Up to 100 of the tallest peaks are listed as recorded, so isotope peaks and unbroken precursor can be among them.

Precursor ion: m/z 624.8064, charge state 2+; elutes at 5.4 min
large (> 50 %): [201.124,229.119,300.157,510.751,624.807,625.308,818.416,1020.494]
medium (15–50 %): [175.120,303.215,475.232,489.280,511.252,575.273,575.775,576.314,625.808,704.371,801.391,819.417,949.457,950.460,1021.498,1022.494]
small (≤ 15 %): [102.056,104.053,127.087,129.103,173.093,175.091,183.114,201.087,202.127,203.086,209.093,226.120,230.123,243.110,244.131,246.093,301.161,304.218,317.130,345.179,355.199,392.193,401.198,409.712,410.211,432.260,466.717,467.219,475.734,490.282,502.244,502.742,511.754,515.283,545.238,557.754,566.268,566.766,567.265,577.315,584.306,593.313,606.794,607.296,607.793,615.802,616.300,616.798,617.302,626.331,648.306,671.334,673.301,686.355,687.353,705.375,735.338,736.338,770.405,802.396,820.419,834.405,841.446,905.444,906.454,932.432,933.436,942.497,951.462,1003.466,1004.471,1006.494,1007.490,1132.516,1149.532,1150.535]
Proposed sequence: VEAMNQSGEKR (very strong, 99%)
Modifications: none
Molecular formula: C49H85N17O19S
Calculated mass: 1247.5928 Da
Precursor error: +4.3 ppm
Cleavages seen: 10 of 10
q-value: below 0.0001
From protein: Small ribosomal subunit protein uS19 (rpsS, A0A8S0Y1Z7)
Precursor neutral mass: 1247.598 Da
Order not fixed by the main ion series: none
Ion assignments:
- Imm-E, 102.056
- Imm-M, 104.053
- internal EA-CO, 173.093
- internal AM-CO, 175.091
- y1, 175.120
- internal EA, 201.087
- a2, 201.124
- a2 13C, 202.127
- internal AM, 203.086
- b2, 229.119
- b2 13C, 230.123
- internal NQ, 243.110
- internal MN, 246.093
- b3, 300.157
- b3 13C, 301.161
- y2, 303.215
- y2 13C, 304.218
- internal AMN, 317.130
- y7-NH3^2, 401.198
- y7^2, 409.712
- y7^2 13C, 410.211
- y3, 432.260
- y8-NH3^2, 466.717
- y8^2, 475.232
- y8^2 13C, 475.734
- y4, 489.280
- y4 13C, 490.282
- y9^2, 510.751
- y9^2 13C, 511.252
- y9^2 13C2, 511.754
- b5, 545.238
- y10-H2O^2, 566.268
- y10-H2O^2 13C, 566.766
- y10-H2O^2 13C2, 567.265
- y10^2, 575.273
- y10^2 13C, 575.775
- y5, 576.314
- y5 13C, 577.315
- precursor-H2O^2, 615.802
- precursor-NH3^2, 616.300
- precursor-NH3^2 13C, 616.798
- precursor-NH3^2 13C2, 617.302
- precursor^2, 624.807
- precursor^2 13C, 625.308
- precursor^2 13C2, 625.808
- b6, 673.301
- y6-H2O, 686.355
- y6, 704.371
- y6 13C, 705.375
- y7-NH3, 801.391
- y7-NH3 13C, 802.396
- y7, 818.416
- y7 13C, 819.417
- y7 13C2, 820.419
- y8-NH3, 932.432
- y8-NH3 13C, 933.436
- y8, 949.457
- y8 13C, 950.460
- y8 13C2, 951.462
- y9-NH3, 1003.466
- y9-NH3 13C, 1004.471
- y9, 1020.494
- y9 13C, 1021.498
- y9 13C2, 1022.494
- y10-NH3, 1132.516
- y10, 1149.532
- y10 13C, 1150.535

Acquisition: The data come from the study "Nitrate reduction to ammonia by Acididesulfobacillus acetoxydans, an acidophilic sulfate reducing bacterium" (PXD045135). Sample organism: Acididesulfobacillus acetoxydans. Sample conditions: strain: DSM 29876; material: cells; medium: anoxic basal medium with glycerol and yeast extract; time: mid-exponential phase; treatment: sulfate as electron acceptor (20 mM sulfate). Proteins were proteolysed with trypsin. The instrument in this experiment was Orbitrap Exploris 480; ions were fragmented by HCD.